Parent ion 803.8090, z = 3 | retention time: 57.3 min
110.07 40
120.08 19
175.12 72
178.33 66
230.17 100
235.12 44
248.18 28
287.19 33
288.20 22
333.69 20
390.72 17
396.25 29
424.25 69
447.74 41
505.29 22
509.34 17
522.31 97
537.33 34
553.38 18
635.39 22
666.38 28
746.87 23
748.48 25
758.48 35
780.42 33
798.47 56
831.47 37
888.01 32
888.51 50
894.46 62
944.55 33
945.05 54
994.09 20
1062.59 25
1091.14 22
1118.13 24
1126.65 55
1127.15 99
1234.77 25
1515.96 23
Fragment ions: 175.12 = y1 +R; 288.20 = y2 +I; 522.31 = y4 +PH; 635.39 = y5 +L; 748.48 = y6 +L; 553.38 = y7++ +K(tmt); 1234.77 = y8 +E; 1515.96 = y11 +PAL; 758.48 = y11++; 287.19 = b1 +(tmt)-G; 424.25 = b2 +H; 537.33 = b3 +L; 666.38 = b4 +E; 333.69 = b4++; 780.42 = b5 +N; 390.72 = b5++; 894.46 = b6 +N; 447.74 = b6++; 831.47 = b11++; 888.01 = b12++ +L; 944.55 = b13++ +L; 505.29 = y4-NH3; 396.25 = a2; 509.34 = a3; 235.12 = internal PH; 110.07 = immonium H; 230.17 = whole tag; 888.51 = b12++ iso1; 945.05 = b13++ iso1
Rank 1: (tmt)-GHLENNPALEK(tmt)LLPHIR [secure, 99%]
Elemental formula: C103[13C]8H183N29[15N]2O28
Share of listed intensity explained: 72%
Bonds covered: 13 of 16
Taxon: Homo sapiens
Precursor neutral mass: 2408.405 Da
Stretches of unproven order: P7-L9, P14-H15

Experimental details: This one is from Homo sapiens. Conditions of this sample: material: cultured cells. The proteins underwent trypsin digestion. Setup: Orbitrap Fusion Lumos, HCD.